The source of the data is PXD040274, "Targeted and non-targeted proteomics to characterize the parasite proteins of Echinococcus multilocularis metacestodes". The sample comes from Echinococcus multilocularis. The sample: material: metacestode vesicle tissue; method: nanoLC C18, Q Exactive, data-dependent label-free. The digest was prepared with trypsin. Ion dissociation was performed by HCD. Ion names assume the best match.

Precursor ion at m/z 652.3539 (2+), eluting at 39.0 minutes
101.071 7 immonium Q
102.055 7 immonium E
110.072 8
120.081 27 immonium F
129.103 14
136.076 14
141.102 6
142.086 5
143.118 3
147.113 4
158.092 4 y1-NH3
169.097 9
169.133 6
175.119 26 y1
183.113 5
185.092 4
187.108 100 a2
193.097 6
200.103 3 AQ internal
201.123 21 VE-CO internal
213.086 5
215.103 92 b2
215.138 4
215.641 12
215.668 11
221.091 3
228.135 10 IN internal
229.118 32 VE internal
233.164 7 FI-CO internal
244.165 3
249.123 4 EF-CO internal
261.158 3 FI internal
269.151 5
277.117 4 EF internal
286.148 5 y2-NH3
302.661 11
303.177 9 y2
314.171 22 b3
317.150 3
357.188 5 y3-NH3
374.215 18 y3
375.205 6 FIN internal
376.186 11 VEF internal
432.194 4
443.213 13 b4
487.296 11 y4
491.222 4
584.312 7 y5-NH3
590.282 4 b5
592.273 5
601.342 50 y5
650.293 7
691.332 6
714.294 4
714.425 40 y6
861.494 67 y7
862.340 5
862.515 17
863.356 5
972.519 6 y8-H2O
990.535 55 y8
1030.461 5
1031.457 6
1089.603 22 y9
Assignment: DVVEFINLAQR (very high)
Modifications: none
Error: +0.0 ppm
Explained intensity: 77%
Bond coverage: 9 of 10
Observed mass: 1302.693 Da
Residues the ladder does not order: D1-V2